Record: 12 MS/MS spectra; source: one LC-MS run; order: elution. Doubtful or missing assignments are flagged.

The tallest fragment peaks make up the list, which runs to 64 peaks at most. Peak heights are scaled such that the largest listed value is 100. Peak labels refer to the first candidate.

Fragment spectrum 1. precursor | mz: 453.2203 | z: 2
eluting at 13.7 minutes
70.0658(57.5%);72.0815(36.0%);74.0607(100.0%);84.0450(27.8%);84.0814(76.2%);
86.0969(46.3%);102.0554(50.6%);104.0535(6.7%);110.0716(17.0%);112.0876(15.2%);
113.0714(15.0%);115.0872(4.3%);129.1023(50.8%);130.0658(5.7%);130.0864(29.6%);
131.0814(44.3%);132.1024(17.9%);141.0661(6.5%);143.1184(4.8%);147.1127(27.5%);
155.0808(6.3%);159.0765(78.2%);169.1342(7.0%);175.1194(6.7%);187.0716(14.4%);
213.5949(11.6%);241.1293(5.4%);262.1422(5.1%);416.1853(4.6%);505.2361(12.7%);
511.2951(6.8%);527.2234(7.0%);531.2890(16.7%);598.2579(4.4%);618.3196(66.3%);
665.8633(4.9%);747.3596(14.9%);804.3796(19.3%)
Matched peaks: 132.10 [y1]; 531.29 [y5]; 618.32 [y6]; 747.36 [y7]; 804.38 [y8]; 159.08 [b2]; 141.07 [b2-H2O]; 74.06 [a1]; 131.08 [a2]; 187.07 [int(GE)]; 416.19 [int(SGRD)]; 84.05 [Imm-E-H2O]; 86.10 [Imm-L/I]; 102.06 [Imm-E]; 112.09 [Imm-R-NH3]
Sequences that fit: {"TGESGRDAI": "90%"}
Mods: none | Precursor error: +1.1 ppm | Bonds covered: 5 of 8

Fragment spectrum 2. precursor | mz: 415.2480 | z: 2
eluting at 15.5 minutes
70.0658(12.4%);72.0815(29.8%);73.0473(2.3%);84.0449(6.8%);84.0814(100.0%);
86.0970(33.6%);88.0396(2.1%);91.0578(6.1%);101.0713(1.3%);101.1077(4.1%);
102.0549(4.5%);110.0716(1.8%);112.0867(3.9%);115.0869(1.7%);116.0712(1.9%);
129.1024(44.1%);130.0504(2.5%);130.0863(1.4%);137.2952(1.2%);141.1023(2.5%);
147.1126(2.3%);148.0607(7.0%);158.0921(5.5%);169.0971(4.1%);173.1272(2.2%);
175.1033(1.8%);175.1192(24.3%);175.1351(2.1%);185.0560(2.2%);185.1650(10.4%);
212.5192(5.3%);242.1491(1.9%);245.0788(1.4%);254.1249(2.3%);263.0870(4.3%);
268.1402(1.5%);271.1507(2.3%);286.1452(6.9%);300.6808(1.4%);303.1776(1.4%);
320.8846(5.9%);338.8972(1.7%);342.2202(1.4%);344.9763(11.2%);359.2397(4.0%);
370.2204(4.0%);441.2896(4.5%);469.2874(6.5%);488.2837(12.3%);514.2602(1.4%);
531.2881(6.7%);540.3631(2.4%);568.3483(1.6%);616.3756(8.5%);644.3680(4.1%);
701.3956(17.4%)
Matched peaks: 175.12 [y1]; 303.18 [y2]; 531.29 [y4]; 644.37 [y5]; 701.40 [y6]; 158.09 [y1-NH3]; 514.26 [y4-NH3]; 169.10 [b2-NH3]; 101.11 [a1]; 84.04 [Imm-Q-NH3]; 84.08 [Imm-K-NH3]; 86.10 [Imm-L/I]; 88.04 [Imm-D]; 101.07 [Imm-Q]; 112.09 [Imm-R-NH3]
Sequences that fit: {"KGLDLQR": "90%"}
Mods: none | Precursor error: -0.4 ppm | Bonds covered: 5 of 6

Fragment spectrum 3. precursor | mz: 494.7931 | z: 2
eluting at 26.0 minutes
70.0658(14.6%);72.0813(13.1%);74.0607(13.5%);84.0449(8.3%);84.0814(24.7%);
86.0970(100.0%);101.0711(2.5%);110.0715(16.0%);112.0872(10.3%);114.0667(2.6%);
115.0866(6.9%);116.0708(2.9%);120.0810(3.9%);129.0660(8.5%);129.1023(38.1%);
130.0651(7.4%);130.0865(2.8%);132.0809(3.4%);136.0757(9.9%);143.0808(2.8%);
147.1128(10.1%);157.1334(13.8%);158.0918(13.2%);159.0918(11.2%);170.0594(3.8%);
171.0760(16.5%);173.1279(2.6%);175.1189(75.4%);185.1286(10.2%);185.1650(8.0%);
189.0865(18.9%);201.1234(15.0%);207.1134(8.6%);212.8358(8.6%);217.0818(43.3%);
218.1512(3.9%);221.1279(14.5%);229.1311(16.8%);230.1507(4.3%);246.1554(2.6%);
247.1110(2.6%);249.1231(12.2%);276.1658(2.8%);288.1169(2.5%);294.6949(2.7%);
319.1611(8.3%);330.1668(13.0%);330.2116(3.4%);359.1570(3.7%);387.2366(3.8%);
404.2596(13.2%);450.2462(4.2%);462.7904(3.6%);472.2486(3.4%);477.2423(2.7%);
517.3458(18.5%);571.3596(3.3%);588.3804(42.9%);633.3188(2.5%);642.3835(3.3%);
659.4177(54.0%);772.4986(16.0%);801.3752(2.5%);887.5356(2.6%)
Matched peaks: 147.11 [y1]; 218.15 [y2]; 772.50 [y7]; 887.54 [y8]; 217.08 [b2]; 288.12 [b3]; 129.10 [y1-H2O]; 130.09 [y1-NH3]; 201.12 [y2-NH3]; 74.06 [a1]; 189.09 [a2]; 84.08 [Imm-K-NH3]; 86.10 [Imm-L/I]; 112.09 [Imm-R-NH3]
Sequences that fit: {"TDATRLLAK": "40%"}

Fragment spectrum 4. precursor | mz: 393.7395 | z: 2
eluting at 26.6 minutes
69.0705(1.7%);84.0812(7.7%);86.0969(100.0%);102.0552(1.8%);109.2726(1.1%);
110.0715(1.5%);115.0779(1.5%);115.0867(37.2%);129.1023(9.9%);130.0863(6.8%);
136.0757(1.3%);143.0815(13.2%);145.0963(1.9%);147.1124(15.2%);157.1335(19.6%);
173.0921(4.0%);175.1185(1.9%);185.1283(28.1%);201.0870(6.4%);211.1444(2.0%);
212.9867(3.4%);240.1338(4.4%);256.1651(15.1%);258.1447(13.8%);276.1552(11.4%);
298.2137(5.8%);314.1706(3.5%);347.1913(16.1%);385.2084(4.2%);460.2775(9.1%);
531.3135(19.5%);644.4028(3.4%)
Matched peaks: 147.11 [y1]; 460.28 [y4]; 531.31 [y5]; 644.40 [y6]; 143.08 [b2]; 256.17 [b3]; 129.10 [y1-H2O]; 130.09 [y1-NH3]; 115.09 [a2]; 157.13 [int(AI-CO)]; 173.09 [int(AE-CO)]; 185.13 [int(AI)]; 201.09 [int(AE)]; 314.17 [int(IAE)]; 385.21 [int(AIAE)]; 84.08 [Imm-K-NH3]; 86.10 [Imm-L/I]; 102.06 [Imm-E]
Sequences that fit: {"AAIAEALK": "35%", "AAIAEAIK": "35%"}
The sequence fits with Ile and with Leu.

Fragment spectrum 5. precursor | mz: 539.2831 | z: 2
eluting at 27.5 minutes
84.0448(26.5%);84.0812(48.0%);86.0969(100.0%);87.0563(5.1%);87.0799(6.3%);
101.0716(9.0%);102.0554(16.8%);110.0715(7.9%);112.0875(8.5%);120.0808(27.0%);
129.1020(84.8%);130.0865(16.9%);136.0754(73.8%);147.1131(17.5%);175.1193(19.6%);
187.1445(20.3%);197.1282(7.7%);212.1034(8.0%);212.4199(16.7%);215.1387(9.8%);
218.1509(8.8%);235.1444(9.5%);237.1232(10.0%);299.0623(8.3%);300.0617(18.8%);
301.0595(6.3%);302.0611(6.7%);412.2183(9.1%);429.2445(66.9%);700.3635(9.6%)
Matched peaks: -
Sequences that fit: no reliable match

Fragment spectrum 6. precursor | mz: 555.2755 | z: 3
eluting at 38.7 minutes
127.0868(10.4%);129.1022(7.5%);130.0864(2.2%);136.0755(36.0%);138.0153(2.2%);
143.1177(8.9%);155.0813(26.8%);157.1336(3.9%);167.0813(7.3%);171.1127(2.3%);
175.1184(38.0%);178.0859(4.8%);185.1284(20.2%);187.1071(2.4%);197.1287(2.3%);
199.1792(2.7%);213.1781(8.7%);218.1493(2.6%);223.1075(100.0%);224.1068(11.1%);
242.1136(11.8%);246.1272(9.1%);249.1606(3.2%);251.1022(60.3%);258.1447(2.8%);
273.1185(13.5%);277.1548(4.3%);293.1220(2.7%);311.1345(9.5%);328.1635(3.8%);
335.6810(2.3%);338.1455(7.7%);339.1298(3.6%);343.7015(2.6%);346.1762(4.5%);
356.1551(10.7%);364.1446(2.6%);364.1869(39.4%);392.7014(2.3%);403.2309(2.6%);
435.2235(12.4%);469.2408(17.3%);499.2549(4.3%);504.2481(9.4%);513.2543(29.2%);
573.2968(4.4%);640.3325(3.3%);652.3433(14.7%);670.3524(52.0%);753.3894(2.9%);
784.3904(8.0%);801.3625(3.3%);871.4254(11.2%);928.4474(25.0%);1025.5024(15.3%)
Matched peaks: -
Sequences that fit: unknown

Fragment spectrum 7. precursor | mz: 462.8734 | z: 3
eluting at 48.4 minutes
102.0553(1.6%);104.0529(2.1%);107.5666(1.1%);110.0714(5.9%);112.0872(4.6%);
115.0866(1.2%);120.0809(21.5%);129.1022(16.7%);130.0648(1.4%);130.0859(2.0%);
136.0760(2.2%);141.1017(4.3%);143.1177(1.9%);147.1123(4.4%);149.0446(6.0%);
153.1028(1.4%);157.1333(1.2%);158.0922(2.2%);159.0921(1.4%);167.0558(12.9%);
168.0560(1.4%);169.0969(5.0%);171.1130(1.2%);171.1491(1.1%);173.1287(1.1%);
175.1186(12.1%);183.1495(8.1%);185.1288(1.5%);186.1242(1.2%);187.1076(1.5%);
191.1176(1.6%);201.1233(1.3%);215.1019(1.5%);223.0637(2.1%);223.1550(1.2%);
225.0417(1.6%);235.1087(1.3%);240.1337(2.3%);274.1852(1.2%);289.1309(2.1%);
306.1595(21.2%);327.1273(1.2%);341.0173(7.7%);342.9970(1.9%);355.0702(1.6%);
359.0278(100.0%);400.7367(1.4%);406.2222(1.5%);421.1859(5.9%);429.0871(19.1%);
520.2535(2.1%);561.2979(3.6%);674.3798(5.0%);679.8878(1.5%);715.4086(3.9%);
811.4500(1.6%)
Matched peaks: -
Sequences that fit: no reliable match

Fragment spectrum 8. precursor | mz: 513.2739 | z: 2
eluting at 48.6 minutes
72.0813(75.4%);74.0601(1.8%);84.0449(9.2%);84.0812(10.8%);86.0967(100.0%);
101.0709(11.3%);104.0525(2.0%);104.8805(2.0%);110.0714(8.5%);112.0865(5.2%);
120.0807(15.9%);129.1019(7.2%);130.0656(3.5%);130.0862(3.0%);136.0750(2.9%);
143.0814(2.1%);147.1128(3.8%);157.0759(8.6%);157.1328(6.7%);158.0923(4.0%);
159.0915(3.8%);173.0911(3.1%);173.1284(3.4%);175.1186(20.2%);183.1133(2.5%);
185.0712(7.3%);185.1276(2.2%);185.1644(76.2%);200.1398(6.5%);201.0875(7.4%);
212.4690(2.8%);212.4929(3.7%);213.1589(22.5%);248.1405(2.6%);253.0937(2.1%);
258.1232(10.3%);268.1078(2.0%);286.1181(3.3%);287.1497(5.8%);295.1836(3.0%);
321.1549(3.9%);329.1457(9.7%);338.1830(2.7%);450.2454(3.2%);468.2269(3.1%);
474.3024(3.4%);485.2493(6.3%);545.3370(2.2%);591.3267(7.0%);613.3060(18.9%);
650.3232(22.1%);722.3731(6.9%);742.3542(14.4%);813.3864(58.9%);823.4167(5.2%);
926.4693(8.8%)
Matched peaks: -
Sequences that fit: no peptide assigned

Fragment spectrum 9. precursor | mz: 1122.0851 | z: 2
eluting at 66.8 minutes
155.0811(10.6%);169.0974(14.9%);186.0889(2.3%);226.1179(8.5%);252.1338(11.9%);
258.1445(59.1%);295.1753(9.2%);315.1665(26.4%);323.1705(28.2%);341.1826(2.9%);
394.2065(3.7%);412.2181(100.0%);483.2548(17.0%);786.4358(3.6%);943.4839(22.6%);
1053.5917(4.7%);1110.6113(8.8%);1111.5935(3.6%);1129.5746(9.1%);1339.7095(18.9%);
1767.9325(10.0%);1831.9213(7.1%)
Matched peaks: -
Sequences that fit: unidentified

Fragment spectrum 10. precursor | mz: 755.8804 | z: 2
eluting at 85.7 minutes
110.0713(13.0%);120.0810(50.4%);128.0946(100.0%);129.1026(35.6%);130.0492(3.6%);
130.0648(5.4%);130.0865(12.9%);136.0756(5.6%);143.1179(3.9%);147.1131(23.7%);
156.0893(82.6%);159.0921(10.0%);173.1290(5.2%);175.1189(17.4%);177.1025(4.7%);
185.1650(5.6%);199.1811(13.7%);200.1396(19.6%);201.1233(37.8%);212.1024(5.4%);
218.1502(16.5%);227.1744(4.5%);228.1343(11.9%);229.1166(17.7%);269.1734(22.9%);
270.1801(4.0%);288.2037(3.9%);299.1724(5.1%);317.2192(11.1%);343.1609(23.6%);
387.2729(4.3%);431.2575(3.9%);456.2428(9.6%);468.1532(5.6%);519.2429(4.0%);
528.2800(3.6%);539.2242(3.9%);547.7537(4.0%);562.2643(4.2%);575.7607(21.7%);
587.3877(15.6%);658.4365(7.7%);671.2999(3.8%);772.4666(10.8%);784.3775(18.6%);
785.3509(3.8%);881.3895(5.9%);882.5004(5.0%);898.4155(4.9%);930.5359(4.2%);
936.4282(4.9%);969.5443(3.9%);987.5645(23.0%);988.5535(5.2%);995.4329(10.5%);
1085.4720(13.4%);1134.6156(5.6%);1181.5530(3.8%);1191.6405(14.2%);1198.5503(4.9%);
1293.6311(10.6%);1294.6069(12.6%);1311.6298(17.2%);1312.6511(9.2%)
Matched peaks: -
Sequences that fit: none found

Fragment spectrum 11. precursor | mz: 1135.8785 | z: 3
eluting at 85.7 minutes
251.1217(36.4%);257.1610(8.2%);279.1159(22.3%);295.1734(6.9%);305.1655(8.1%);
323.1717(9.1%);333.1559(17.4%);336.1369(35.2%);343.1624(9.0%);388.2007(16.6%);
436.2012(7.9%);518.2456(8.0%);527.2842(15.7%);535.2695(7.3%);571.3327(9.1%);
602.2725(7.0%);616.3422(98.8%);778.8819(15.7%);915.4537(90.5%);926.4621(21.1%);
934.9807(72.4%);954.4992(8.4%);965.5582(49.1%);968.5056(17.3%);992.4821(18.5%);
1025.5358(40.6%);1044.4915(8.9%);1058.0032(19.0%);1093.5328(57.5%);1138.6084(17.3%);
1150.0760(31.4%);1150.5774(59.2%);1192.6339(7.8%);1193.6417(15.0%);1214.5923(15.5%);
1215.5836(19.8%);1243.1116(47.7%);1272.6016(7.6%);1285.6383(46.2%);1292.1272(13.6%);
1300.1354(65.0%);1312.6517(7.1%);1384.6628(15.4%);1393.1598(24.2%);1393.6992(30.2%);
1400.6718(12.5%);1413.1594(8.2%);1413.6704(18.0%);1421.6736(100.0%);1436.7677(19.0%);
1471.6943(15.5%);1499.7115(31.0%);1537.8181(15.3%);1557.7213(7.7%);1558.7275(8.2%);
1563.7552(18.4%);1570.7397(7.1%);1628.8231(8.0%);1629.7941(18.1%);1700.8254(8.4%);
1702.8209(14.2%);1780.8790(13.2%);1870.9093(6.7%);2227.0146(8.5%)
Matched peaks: -
Sequences that fit: unidentified

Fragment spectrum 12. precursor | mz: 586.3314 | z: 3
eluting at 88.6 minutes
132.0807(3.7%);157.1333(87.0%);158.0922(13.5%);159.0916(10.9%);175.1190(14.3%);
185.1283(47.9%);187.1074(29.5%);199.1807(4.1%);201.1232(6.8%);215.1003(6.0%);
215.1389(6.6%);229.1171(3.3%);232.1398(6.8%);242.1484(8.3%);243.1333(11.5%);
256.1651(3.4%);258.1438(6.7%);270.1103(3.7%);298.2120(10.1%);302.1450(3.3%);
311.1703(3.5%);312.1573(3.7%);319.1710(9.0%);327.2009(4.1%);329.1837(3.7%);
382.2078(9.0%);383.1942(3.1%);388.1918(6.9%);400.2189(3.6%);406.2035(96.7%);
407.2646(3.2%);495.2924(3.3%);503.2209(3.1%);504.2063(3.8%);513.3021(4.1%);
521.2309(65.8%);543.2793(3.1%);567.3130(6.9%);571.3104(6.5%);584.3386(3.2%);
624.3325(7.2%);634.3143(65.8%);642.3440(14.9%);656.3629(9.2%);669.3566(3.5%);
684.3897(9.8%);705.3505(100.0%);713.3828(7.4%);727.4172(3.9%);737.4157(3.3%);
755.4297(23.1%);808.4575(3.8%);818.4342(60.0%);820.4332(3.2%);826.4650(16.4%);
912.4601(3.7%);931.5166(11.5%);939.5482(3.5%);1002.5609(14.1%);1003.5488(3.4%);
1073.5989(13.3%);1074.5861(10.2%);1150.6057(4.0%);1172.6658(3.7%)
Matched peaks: -
Sequences that fit: no reliable match

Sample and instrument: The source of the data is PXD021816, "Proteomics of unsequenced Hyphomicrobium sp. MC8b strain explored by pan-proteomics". Taxonomy: Hyphomicrobium sp. MC8b. Proteins were cut into peptides with trypsin. Which instrument? Q Exactive HF.